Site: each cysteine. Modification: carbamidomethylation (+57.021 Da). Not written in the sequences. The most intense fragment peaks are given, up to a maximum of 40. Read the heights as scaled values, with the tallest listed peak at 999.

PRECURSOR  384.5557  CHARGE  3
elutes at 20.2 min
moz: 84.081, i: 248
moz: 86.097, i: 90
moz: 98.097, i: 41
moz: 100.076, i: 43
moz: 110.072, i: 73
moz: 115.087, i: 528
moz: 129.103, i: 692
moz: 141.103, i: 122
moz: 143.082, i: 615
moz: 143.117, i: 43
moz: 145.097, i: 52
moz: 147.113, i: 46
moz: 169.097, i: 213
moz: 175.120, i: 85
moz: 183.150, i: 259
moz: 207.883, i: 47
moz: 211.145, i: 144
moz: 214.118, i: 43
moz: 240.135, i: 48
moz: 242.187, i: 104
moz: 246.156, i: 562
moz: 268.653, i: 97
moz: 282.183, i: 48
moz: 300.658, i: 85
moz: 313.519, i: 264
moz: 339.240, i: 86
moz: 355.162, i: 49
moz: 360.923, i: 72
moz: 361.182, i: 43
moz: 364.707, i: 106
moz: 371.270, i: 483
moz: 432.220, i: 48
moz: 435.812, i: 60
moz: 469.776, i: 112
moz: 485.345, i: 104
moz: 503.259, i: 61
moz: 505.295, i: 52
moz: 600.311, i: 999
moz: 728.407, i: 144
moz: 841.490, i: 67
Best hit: AAAPLKPAADAR, very high
Modifications: none
Calculated mass: 1150.6459 Da
Bonds covered: 10 of 11
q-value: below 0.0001
From protein: Cytidylate kinase (cmk, A0A0J5WMI8)
Observed mass: 1150.645 Da
Order not fixed by the main ion series: none
Assigned peaks: 84.08 imm. K-NH3, 86.10 imm. L/I, 115.09 a2, 141.10 int. AP-CO, 143.08 b2, 169.10 int. AP, 175.12 y1, 183.15 int. PL-CO, 211.15 int. PL, 214.12 b3, 240.14 int. AAP, 242.19 int. LK, 246.16 y2, 282.18 int. APL, 300.66 y6^2, 313.52 y9^3, 339.24 int. PLK, 355.16 int. PAAD, 361.18 y3, 364.71 y7^2, 432.22 y4, 469.78 y9^2, 503.26 y5, 505.30 y10^2, 600.31 y6, 728.41 y7, 841.49 y8

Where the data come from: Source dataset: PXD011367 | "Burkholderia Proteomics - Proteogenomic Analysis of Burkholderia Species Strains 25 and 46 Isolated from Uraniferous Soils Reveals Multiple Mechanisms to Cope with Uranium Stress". Organism: Burkholderia sp. H5.7(2011). The sample: strain: SRS-46; genome: SAMN08567954; material: cells; treatment: untreated (no uranium); dose: 0 µM uranium; time: 1 day; medium: 4 M medium with 0.04% yeast extract. Digestion enzyme: trypsin. Run on Q Exactive.